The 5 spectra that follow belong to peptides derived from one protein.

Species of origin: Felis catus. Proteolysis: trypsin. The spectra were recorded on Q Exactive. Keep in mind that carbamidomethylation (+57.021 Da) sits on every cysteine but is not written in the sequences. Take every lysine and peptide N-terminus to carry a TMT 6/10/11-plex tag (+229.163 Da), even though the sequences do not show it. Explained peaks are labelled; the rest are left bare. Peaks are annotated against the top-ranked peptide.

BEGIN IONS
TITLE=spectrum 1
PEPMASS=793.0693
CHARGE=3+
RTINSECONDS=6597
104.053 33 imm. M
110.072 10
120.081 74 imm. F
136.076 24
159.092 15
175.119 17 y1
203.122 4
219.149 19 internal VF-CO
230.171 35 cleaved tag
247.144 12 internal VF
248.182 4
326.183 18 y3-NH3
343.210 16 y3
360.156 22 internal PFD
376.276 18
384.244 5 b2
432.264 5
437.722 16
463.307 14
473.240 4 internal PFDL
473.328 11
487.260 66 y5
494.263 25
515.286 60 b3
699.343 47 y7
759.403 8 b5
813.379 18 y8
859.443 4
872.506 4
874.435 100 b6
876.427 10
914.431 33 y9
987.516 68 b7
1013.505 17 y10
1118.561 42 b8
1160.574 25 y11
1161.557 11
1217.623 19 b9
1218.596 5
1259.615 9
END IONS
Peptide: PGMPFDLMVFVTNPDGSPAR
Confidence: 99%
Could also be: none

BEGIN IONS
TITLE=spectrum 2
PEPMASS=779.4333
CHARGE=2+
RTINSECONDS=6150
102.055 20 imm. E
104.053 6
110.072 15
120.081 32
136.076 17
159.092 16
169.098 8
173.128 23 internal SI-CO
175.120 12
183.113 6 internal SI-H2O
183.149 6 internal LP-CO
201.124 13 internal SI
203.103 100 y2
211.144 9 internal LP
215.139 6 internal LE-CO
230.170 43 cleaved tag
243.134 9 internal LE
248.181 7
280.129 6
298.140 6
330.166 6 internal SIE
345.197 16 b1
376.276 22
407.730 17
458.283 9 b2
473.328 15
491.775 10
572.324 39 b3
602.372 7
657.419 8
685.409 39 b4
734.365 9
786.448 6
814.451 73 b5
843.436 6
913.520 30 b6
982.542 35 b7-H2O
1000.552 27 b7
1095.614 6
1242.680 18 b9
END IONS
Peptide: DLNLEVSIELPS
Confidence: 99%
Could also be: none

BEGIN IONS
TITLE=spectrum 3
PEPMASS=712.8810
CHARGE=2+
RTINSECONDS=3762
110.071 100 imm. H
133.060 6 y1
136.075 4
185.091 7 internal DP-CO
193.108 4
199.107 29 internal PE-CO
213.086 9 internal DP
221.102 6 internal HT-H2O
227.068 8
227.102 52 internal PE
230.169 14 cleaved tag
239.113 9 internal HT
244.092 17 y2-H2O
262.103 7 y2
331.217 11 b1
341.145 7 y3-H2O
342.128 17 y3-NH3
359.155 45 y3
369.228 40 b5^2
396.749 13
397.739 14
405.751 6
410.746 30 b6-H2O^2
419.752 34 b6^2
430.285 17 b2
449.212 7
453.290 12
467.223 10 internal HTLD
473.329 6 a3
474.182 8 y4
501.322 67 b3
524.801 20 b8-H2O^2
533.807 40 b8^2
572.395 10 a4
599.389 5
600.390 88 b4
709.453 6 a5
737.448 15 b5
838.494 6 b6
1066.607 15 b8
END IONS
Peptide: TVAVHTLDPEN
Confidence: 99%
Could also be: none

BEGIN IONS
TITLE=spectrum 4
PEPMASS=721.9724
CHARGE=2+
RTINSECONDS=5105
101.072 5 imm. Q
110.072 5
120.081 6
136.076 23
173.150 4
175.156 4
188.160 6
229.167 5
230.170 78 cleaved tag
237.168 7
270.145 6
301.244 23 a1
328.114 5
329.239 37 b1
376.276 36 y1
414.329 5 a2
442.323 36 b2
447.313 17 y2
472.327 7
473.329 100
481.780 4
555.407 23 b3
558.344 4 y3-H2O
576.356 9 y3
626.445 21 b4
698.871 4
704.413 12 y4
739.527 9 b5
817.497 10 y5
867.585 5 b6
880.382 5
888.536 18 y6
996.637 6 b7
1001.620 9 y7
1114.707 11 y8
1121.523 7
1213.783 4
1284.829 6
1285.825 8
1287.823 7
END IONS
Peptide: VLIALQEAK
Confidence: 99%
Could also be: none

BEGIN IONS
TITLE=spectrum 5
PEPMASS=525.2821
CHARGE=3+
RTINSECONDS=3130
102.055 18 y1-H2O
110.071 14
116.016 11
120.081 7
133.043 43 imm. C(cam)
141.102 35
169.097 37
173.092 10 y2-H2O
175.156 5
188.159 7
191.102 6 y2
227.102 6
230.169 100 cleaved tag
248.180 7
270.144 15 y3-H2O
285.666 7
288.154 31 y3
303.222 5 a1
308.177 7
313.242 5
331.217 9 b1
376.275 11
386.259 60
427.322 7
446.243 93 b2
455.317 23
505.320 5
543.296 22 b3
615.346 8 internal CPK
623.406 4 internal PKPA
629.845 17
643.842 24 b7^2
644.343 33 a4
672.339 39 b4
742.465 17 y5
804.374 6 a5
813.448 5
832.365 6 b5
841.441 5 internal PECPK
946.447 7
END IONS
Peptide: TDPECPKPAT
Confidence: 99%
Could also be: none

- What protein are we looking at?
  Complement C3 (C3, A0ABI8ASK7).